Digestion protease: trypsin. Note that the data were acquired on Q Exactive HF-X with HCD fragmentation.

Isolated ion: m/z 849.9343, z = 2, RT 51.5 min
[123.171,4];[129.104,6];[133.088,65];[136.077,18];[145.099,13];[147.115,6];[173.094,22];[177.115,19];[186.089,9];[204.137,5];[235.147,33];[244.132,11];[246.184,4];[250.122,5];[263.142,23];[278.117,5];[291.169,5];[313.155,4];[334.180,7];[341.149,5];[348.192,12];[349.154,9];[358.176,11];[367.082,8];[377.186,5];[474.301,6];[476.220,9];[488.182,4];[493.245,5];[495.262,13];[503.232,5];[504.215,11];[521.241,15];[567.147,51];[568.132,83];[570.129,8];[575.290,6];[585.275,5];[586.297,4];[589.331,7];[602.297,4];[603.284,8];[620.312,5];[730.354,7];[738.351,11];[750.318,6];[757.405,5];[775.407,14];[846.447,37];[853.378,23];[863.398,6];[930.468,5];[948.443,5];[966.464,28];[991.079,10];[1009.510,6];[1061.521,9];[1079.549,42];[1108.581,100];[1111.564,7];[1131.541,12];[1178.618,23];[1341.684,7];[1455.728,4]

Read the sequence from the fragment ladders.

In neutral form, the 2+ precursor at m/z 849.9343 has a mass of 1697.854 Da.

Starting from water plus a proton (19.018), the y series reads from the C-terminus:
y1 147.115: +128.097 = K
y2 204.137: +57.022 = G
y3 291.169: +87.032 = S
y4 348.192: +57.023 = G
y5 495.262: +147.070 = F
y7 738.351: +243.089 = tentatively D + Q, or E + N, or G + W, order unknown
y8 853.378: +115.027 = D
y9 966.464: +113.086 = L/I
y10 1079.549: +113.085 = L/I
y11 1178.618: +99.069 = V
y12 1341.684: +163.066 = Y
y13 1455.728: +114.044 = N
The last y ion falls 243.13 short of MH+, which corresponds to tentatively D + K, or R + S, order unknown

b ions read from the N-terminal end; the starting point is a proton (1.007):
b2 173.094: +172.087 = tentatively A + T, order unknown
b3 244.132: +71.038 = A
b4 358.176: +114.044 = N
b5 521.241: +163.065 = Y
b6 620.312: +99.071 = V

Together the steps give {172.087}ANYVLLD{243.089}FGSGK, with each open stretch written as its mass. L stands for leucine or isoleucine, which have the same mass.

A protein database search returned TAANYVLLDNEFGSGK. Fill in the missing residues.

Gap 172.087 -> TA (172.085)
Gap 243.089 -> NE (243.086)
Whole peptide: calculated 1697.826 Da, measured 1697.854.

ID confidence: 0.99
Fragment assignments:
y1 147.12
y2 204.14
y3 291.17
y4 348.19
y5 495.26
y7 738.35
y8 853.38
y9 966.46
y10 1079.55
y11 1178.62
y12 1341.68
y13 1455.73
b2 173.09
b3 244.13
b4 358.18
b5 521.24
b6 620.31
y1-H2O 129.10
b4-NH3 341.15
b5-H2O 503.23
b5-NH3 504.22
b6-H2O 602.30
b6-NH3 603.28
a2 145.10
a5 493.25
int. ANY 349.15
int. NYV 377.19
imm Y 136.08